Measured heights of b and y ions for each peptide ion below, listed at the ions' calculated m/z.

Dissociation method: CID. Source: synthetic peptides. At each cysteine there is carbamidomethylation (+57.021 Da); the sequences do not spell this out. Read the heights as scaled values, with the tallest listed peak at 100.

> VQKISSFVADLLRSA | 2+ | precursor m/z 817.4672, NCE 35
• 333.1881  7.0% [y3]
• 356.2292  7.0% [b3]
• 446.2722  8.0% [y4]
• 469.3133  31.0% [b4]
• 538.2928  3.0% [b10²⁺]
• 539.7982  1.0% [y10²⁺]
• 556.3453  6.0% [b5]
• 559.3562  34.0% [y5]
• 639.8563  2.0% [y12²⁺]
• 643.3774  6.0% [b6]
• 674.3832  19.0% [y6]
• 703.9037  94.0% [y13²⁺]
• 729.4274  46.0% [b13²⁺]
• 745.4203  38.0% [y7]
• 767.9330  6.0% [y14²⁺]
• 772.9434  29.0% [b14²⁺]
• 790.4457  17.0% [b7]
• 844.4887  28.0% [y8]
• 889.5142  13.0% [b8]
• 960.5513  9.0% [b9]
• 991.5571  21.0% [y9]
• 1075.5782  23.0% [b10]
• 1078.5891  28.0% [y10]
• 1165.6212  100.0% [y11]
• 1188.6624  6.0% [b11]
• 1278.7052  49.0% [y12]
• 1301.7463  9.0% [b12]
• 1406.8002  18.0% [y13]

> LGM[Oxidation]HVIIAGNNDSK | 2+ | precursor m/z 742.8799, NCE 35
• 234.1448  7.0% [y2]
• 318.1482  3.0% [b3]
• 349.1718  2.0% [y3]
• 454.7548  5.0% [b9²⁺]
• 455.2071  12.0% [b4]
• 463.2147  5.0% [y4]
• 554.2755  54.0% [b5]
• 568.7977  1.0% [b11²⁺]
• 577.2576  7.0% [y5]
• 584.3094  19.0% [y11²⁺]
• 626.3112  3.0% [b12²⁺]
• 634.2791  47.0% [y6]
• 657.8271  12.0% [y12²⁺]
• 667.3596  35.0% [b6]
• 669.8271  17.0% [b13²⁺]
• 686.3379  9.0% [y13²⁺]
• 705.3162  55.0% [y7]
• 780.4437  31.0% [b7]
• 818.4003  52.0% [y8]
• 851.4808  24.0% [b8]
• 908.5023  4.0% [b9]
• 931.4843  100.0% [y9]
• 1022.5452  4.0% [b10]
• 1030.5527  27.0% [y10]
• 1136.5881  2.0% [b11]
• 1167.6117  12.0% [y11]
• 1251.6150  20.0% [b12]
• 1338.6471  3.0% [b13]

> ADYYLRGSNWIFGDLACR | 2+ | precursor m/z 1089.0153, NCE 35
• 519.2708  13.0% [y4]
• 626.2820  1.0% [b5]
• 634.2977  1.0% [y5]
• 691.3192  2.0% [y6]
• 776.3779  2.0% [y13²⁺]
• 782.3832  3.0% [b6]
• 832.9199  2.0% [y14²⁺]
• 838.3876  3.0% [y7]
• 839.4046  1.0% [b7]
• 914.4516  1.0% [y15²⁺]
• 921.9441  1.0% [b16²⁺]
• 926.4366  1.0% [b8]
• 951.4717  2.0% [y8]
• 995.9833  100.0% [y16²⁺]
• 1040.4796  6.0% [b9]
• 1053.4967  5.0% [y17²⁺]
• 1137.5510  3.0% [y9]
• 1226.5588  2.0% [b10]
• 1251.5939  2.0% [y10]
• 1338.6260  2.0% [y11]
• 1339.6429  4.0% [b11]
• 1395.6473  8.0% [y12]
• 1486.7114  3.0% [b12]
• 1543.7328  1.0% [b13]
• 1658.7598  25.0% [b14]
• 1771.8439  2.0% [b15]
• 1842.8810  2.0% [b16]

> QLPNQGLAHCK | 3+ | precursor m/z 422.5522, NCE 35
• 242.1499  7.1% [b2]
• 343.1761  10.7% [y6²⁺]
• 464.2269  7.1% [y8²⁺]
• 512.7533  100.0% [y9²⁺]
• 515.2395  7.1% [y4]

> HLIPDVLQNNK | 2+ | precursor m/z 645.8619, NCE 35
• 251.1503  30.0% [b2]
• 261.1557  1.0% [y2]
• 288.6606  6.0% [b5²⁺]
• 364.2343  22.0% [b3]
• 375.1987  2.0% [y3]
• 464.2484  2.0% [y8²⁺]
• 520.7904  1.0% [y9²⁺]
• 576.3140  4.0% [b5]
• 616.3413  3.0% [y5]
• 675.3824  3.0% [b6]
• 715.4097  7.0% [y6]
• 788.4665  3.0% [b7]
• 830.4366  1.0% [y7]
• 916.5251  3.0% [b8]
• 927.4894  100.0% [y8]
• 1030.5680  2.0% [b9]
• 1040.5735  45.0% [y9]
• 1153.6576  6.0% [y10]